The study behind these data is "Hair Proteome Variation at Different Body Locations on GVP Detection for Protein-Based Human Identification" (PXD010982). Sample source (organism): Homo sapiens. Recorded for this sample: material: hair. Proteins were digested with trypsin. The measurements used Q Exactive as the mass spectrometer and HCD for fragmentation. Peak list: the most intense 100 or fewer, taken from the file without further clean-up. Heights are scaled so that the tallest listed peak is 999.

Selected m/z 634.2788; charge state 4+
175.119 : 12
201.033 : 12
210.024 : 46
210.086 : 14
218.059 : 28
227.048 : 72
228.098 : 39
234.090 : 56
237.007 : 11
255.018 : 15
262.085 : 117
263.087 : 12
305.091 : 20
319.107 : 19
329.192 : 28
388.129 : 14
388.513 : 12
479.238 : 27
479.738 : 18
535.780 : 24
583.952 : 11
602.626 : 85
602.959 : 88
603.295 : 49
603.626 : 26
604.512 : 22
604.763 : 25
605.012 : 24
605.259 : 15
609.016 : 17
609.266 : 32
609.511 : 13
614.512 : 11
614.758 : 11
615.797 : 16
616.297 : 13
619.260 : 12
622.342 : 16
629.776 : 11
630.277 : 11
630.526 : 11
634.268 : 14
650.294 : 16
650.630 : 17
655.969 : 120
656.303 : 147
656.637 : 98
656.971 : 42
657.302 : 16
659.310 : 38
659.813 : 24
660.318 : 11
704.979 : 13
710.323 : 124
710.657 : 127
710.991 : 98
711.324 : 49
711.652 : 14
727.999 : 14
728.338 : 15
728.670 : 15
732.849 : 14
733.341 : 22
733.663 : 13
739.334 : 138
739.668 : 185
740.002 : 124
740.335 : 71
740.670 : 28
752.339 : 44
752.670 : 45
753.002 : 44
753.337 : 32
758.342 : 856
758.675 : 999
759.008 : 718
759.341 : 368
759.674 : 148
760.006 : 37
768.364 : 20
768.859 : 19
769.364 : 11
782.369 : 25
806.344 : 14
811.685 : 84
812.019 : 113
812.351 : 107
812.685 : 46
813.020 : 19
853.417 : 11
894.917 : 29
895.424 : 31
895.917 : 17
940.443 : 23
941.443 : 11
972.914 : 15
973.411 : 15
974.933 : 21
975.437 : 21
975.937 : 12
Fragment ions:
175.119	y1
218.059	int(C(+57.02)G)
234.090	a2
262.085	b2
263.087	b2+i
305.091	int(C(+57.02)GS)
319.107	b3
329.192	y3
388.129	b4-18
479.238	y9(2+)
479.738	y9(2+)+i
535.780	y10(2+)
602.626	y17(3+)
602.959	y17(3+)+i
603.295	y17(3+)+2i
603.626	y17(3+)+3i
609.016	y22(4+)
609.266	y22(4+)+i
609.511	y22(4+)+2i
615.797	y11(2+)
616.297	y11(2+)+i
622.342	y6-17
629.776	precursor-18(4+)
655.969	y18(3+)
656.303	y18(3+)+i
656.637	y18(3+)+2i
656.971	y18(3+)+3i
659.310	y12(2+)
659.813	y12(2+)+i
660.318	y12(2+)+2i
710.323	y19(3+)
710.657	y19(3+)+i
710.991	y19(3+)+2i
711.324	y19(3+)+3i
732.849	y13(2+)
739.334	y20(3+)
739.668	y20(3+)+i
740.002	y20(3+)+2i
740.335	y20(3+)+3i
758.342	y21(3+)
758.675	y21(3+)+i
759.008	y21(3+)+2i
759.341	y21(3+)+3i
768.364	y14(2+)
768.859	y14(2+)+i
769.364	y14(2+)+2i
782.369	y7-17
811.685	y22(3+)
812.019	y22(3+)+i
812.351	y22(3+)+2i
812.685	y22(3+)+3i
853.417	y8-17
894.917	y17-17(2+)
895.424	y17-17(2+)+i
895.917	y17-17(2+)+2i
940.443	y9-17
941.443	y9-17+i
974.933	y18-17(2+)
975.437	y18-17(2+)+i
975.937	y18-17(2+)+2i
Suggested sequence: TC(+57.02)GSYC(+57.02)GGRAFSC(+57.02)ISAC(+57.02)GPRPGR
P(correct): 99%
Theoretical neutral mass: 2533.0831 Da | Mass error: +1.2 ppm | Intensity explained: 85% | Backbone bonds with an ion: 14 of 22 | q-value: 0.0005 | Protein match: Keratin, type II cuticular Hb6 (KRT86, O43790) | Species: Homo sapiens | Residues the ladder does not order: G7-R9, S15-R20, P21-G22